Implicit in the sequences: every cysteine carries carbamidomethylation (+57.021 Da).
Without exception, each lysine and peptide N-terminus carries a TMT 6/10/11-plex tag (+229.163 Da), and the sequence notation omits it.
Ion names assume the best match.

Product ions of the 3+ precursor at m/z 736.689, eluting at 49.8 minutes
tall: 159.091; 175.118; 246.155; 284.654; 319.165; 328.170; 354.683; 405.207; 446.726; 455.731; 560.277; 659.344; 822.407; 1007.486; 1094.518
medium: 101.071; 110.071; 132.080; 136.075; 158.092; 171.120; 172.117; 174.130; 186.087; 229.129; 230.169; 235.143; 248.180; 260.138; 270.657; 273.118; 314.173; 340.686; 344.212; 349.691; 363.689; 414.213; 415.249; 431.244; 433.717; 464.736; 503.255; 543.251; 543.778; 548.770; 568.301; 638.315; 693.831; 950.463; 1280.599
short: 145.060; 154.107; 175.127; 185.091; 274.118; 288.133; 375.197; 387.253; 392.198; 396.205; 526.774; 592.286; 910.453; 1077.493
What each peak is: 101.071 immonium Q, 110.071 immonium H, 136.075 immonium Y, 145.060 SG internal, 158.092 y1-17, 159.091 immonium W, 175.118 y1, 186.087 GQ internal, 229.129 y2-17, 230.169 tag ion, 246.155 y2, 260.138 TW-28 internal, 273.118 SGQ internal, 274.118 WS internal, 284.654 b3(2+), 288.133 TW internal, 319.165 b4-18(2+), 328.170 b4(2+), 344.212 b1, 354.683 b5-18(2+), 363.689 b5(2+), 375.197 y3, 387.253 a2, 405.207 b6-18(2+), 414.213 b6(2+), 415.249 b2, 455.731 b7-18(2+), 464.736 b7(2+), 503.255 y5, 543.251 y6-17, 548.770 b8-18(2+), 560.277 y6, 568.301 b3, 592.286 b9-18(2+), 659.344 y7, 693.831 b11(2+), 822.407 y8, 910.453 b7-18, 950.463 y9, 1007.486 y10, 1077.493 y11-17, 1094.518 y11, 1280.599 y12
Putative peptide: NAH[+15.9949]SATTWSGQYVGGAEAR
Est. probability: 75%
Other candidates: anything else (prob. 25%)

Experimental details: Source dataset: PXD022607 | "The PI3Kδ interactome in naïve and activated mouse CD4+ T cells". The specimen is from Mus musculus. Streptavidin pull-down of p110δ-AviTag or control from lysates; in-gel trypsin digestion; TMT10plex labelling; high-pH reversed-phase fractionation; nLC-MS/MS on Q Exactive Plus with HCD. Recorded for this sample: material: CD4+ T cell blasts; extract: streptavidin affinity purification; mixed: p110δ-AviTag vs control pull-down, unstimulated vs TCR-stimulated. Enzymatic digestion was performed using trypsin. Tandem mass spectra were obtained on Q Exactive Plus by means of HCD fragmentation.